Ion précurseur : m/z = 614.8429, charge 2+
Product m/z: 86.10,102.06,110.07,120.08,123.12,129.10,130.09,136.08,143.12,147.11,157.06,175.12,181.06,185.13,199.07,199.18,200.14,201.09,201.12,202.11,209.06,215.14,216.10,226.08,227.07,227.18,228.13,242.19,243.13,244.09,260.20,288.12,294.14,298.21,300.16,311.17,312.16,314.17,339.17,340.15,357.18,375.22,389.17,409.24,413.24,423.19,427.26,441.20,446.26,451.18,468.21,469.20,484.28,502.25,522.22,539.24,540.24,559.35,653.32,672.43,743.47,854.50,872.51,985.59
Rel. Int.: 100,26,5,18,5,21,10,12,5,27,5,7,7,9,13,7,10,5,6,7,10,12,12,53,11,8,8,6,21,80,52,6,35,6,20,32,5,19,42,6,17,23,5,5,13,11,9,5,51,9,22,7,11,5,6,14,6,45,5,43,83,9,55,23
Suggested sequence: no peptide assigned

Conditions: Proteolysis was carried out with trypsin. Instrument = Q Exactive HF-X; fragmentation = HCD.